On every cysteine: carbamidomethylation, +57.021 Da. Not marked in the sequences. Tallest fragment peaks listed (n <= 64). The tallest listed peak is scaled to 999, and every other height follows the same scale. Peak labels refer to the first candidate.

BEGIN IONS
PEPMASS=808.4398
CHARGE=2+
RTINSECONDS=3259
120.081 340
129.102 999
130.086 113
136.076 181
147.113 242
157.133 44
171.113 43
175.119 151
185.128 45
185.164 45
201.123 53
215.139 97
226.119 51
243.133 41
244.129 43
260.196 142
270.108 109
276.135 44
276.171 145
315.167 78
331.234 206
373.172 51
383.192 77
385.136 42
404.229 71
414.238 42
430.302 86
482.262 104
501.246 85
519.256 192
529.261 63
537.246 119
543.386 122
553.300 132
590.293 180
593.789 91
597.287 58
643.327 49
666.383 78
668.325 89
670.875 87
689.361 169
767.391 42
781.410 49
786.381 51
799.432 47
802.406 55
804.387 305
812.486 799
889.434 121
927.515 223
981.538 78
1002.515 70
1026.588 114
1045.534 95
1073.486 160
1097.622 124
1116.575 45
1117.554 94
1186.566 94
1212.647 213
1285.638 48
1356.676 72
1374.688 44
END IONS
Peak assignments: 120.081 -> immonium F, 129.102 -> y1-H2O, 130.086 -> y1-NH3, 147.113 -> y1, 157.133 -> internal AI-CO, 171.113 -> internal AV, 185.128 -> internal AI, 244.129 -> internal KD, 260.196 -> y2, 270.108 -> internal DPG, 276.135 -> b3, 276.171 -> internal FK, 315.167 -> internal KDA, 331.234 -> y3, 383.192 -> internal AVDP, 385.136 -> internal DPGD, 404.229 -> b4, 414.238 -> internal KDAV, 430.302 -> y4, 482.262 -> internal PGDLV, 501.246 -> b5-H2O, 519.256 -> b5, 537.246 -> b11++, 543.386 -> y5, 553.300 -> internal PGDLVA, 590.293 -> b6, 593.789 -> b12++, 643.327 -> b13++, 670.875 -> y13++, 689.361 -> b7, 786.381 -> b8-H2O, 799.432 -> p-H2O++, 804.387 -> b8, 812.486 -> y8, 927.515 -> y9, 1026.588 -> y10, 1073.486 -> b11, 1097.622 -> y11, 1186.566 -> b12, 1212.647 -> y12, 1285.638 -> b13, 1356.676 -> b14
ID: AGFKDAVDPGDLVAIK
Certainty: 99%
Also possible: none found
Precursor mass error: +2.1 ppm; Explained intensity: 80%; Protein match: 4Fe-4S ferredoxin, iron-sulfur binding protein (Moth_1109, Q2RJG6); Protein positions: 29-44; Species: Moorella thermoacetica

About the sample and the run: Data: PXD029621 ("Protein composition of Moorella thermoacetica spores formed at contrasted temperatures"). This sample is of Moorella thermoacetica ATCC 39073 origin. Sample details: strain: ATCC 39073; material: spores; treatment: sporulation at 55 °C; medium: meat liver agar; extract: total spore protein extract. Proteins were proteolysed with trypsin. Mass spectrometer Exactive Plus, fragmentation HCD.